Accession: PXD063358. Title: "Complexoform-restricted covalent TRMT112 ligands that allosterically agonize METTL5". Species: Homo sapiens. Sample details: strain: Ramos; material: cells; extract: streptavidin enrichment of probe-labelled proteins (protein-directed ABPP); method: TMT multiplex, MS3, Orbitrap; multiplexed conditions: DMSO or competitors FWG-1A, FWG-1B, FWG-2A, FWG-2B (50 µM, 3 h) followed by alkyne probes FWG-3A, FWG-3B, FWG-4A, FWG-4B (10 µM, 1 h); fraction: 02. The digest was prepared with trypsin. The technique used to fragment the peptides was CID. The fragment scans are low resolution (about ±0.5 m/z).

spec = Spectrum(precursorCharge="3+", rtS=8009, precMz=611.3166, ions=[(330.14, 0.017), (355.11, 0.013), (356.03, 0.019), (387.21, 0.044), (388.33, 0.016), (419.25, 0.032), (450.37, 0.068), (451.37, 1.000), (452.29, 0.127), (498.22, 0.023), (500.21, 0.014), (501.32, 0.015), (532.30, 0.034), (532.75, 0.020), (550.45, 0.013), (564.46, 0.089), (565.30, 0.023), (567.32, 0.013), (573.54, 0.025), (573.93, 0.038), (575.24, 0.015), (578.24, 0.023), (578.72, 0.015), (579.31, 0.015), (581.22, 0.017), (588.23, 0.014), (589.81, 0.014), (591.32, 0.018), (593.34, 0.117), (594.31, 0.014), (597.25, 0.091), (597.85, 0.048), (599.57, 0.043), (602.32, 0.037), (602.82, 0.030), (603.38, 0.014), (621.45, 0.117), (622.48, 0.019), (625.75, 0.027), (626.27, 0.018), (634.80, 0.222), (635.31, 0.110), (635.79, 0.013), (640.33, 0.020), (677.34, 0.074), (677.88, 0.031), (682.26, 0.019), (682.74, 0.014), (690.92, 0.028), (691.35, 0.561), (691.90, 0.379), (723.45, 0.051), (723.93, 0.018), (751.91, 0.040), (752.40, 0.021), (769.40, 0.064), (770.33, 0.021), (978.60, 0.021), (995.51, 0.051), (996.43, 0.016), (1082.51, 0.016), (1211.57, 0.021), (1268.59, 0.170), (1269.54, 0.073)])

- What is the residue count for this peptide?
  Number of residues: 14.

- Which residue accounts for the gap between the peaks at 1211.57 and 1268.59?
  The difference is 57.02, which corresponds to glycine (G), residue mass 57.02.

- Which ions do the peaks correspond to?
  [(451.37, "y1+ +K(tmtpro)"), (564.46, "y2+ +I"), (621.45, "y3+ +G"), (419.25, "y5++ +SE"), (532.30, "y7++ +PE"), (723.45, "y10++ +PRE"), (751.91, "y11++ +G"), (387.21, "b4+"), (640.33, "b6+ +PR"), (769.40, "b7+ +E"), (995.51, "b9+ +PE"), (498.22, "b9++"), (1082.51, "b10+ +S"), (1211.57, "b11+ +E"), (1268.59, "b12+ +G"), (634.80, "b12++"), (691.35, "b13++ +I"), (597.25, "b11-H2O++ or y8++"), (388.33, "b4+ isotope"), (452.29, "y1+ isotope"), (565.30, "y2+ isotope"), (622.48, "y3+ isotope"), (770.33, "b7+ isotope"), (996.43, "b9+ isotope"), (1269.54, "b12+ isotope")]

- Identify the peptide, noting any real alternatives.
  * (ac)-ASEGPREPESEGIK(tmtpro) | 99%

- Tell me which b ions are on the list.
  b4, b6, b7, b9, b10, b11, b12 and b13.

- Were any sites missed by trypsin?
  Missed after R6; count 1.

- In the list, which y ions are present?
  y1, y2, y3, y5, y7, y10 and y11.